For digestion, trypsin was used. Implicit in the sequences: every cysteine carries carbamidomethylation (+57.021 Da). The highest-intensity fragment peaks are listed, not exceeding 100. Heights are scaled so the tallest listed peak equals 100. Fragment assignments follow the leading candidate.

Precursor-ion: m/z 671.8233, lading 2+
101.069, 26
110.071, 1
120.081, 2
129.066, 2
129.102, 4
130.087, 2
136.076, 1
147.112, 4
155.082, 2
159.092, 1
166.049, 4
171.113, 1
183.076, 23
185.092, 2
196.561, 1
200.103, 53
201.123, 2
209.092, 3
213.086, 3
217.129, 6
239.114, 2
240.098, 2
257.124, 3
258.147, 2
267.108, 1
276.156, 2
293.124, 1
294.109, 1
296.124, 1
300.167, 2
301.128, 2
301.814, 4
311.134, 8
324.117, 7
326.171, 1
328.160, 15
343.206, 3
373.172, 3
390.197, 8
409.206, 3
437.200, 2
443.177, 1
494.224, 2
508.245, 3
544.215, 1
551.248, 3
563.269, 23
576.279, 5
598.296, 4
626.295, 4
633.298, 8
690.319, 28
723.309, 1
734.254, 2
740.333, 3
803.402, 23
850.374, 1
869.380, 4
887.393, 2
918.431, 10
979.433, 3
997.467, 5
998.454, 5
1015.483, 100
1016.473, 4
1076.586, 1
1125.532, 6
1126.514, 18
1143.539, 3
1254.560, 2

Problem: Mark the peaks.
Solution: y1 147.112 | y2 276.156 | y3 390.197 | y4 576.279 | y5 633.298 | y6 690.319 | y7 803.402 | y8 918.431 | y9 1015.483 | y9++ 508.245 | y10 1143.539 | b2 200.103 | b3 328.160 | y1-H2O 129.102 | y1-NH3 130.087 | y2-H2O 258.147 | y3-NH3 373.172 | y9-H2O 997.467 | y9-NH3 998.454 | y10-H2O 1125.532 | y10-NH3 1126.514 | y10-H2O++ 563.269 | b2-NH3 183.076 | b3-NH3 311.134 | a3 300.167 | internal LG 171.113 | internal PD-CO 185.092 | internal PD 213.086 | internal QQ 257.124 | internal WN 301.128 | internal PDL 326.171 | internal PDLGGW 626.295 | Imm-W 159.092

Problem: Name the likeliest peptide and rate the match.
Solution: AQQPDLGGWNEK - 99%

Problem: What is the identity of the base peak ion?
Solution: The ion observed at m/z 1015.483 is y9. It represents the last 9 residues (PDLGGWNEK), charge 1+.

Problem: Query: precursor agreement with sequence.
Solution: The calculated m/z equals 671.8229; accordingly, the error equals +0.5 ppm.

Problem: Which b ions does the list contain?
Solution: b2 and b3.

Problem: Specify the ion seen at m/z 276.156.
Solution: The ion y2 accounts for m/z 276.156: the last 2 residues (EK), charge 1+.